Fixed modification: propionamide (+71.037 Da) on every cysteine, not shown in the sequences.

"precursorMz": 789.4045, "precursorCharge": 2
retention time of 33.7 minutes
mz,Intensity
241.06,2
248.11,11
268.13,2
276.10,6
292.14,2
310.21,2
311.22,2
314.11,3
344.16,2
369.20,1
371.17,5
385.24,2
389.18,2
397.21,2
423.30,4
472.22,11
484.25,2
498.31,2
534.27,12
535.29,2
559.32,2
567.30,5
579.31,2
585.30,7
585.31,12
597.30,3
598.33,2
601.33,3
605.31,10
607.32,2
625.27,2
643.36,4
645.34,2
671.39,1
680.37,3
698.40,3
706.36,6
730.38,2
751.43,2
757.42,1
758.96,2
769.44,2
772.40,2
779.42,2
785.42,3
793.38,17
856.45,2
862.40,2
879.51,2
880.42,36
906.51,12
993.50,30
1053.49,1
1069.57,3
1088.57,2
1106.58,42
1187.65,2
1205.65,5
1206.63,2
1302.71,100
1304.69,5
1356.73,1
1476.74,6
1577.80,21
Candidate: TCPVIISSTAHYSK (0.99)
Formula: C69H112N18O22S
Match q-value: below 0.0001
Protein match: Threonine synthase-like 1 (THNSL1, Q8IYQ7)
Location: 657-670
Organism: Homo sapiens
Measured neutral mass: 1576.794 Da
Order not shown by the fragments: Y12-K14
Peak assignments:
* 397.21 = y3
* 534.27 = y4
* 605.31 = y5
* 706.36 = y6
* 793.38 = y7
* 880.42 = y8
* 993.50 = y9
* 1106.58 = y10
* 1205.65 = y11
* 1302.71 = y12
* 1476.74 = y13
* 276.10 = b2
* 472.22 = b4
* 585.30 = b5
* 698.40 = b6
* 785.42 = b7
* 862.40 = y8-H2O
* 1088.57 = y10-H2O
* 1187.65 = y11-H2O
* 567.30 = b5-H2O
* 680.37 = b6-H2O
* 248.11 = a2
* 1577.80 = precursor
* 310.21 = int. PVI
* 371.17 = int. CPV
* 423.30 = int. PVII

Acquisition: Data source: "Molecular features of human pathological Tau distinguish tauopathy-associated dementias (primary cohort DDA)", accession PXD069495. Organism of origin: Homo sapiens. The sample: material: cerebral cortex; clinical group: chronic traumatic encephalopathy; extract: sarkosyl-insoluble fraction. Digestion protease: trypsin. The measurements were made on timsTOF Pro.